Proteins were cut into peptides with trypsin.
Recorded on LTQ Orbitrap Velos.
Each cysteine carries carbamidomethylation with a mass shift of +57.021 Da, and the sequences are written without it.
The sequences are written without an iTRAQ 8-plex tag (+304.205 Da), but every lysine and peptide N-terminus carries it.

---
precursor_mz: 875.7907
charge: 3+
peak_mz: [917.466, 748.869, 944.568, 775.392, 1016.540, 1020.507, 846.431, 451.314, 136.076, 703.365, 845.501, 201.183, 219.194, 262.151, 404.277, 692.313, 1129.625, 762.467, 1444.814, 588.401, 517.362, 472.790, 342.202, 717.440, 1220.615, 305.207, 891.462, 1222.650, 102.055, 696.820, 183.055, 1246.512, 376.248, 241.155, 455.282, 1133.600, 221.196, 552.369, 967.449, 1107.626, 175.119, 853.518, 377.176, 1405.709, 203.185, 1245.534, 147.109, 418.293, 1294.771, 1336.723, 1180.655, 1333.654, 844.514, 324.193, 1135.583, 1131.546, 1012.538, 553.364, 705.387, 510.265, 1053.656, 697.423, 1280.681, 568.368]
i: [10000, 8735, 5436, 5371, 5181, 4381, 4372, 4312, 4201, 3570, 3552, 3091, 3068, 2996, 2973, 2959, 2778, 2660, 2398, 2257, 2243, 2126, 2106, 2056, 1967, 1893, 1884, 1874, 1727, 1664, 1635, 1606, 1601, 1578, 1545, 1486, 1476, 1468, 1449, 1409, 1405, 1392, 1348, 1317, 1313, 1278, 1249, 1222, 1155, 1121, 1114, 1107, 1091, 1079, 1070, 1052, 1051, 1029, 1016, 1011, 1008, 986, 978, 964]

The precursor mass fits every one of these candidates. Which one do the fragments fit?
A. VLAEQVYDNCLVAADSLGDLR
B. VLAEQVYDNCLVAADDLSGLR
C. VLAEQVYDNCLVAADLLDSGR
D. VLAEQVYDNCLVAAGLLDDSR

D fits best.

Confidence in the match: secure, 99%
Annotation: 102.055 [immonium E]; 136.076 [immonium Y]; 175.119 [y1]; 262.151 [y2]; 342.202 [internal LLD]; 377.176 [y3]; 404.277 [b1]; 517.362 [b2]; 588.401 [b3]; 717.440 [b4]; 775.392 [y7]; 845.501 [b5]; 846.431 [y8]; 917.466 [y9]; 944.568 [b6]; 1016.540 [y10]; 1107.626 [b7]; 1129.625 [y11]; 1222.650 [b8]; 1336.723 [b9]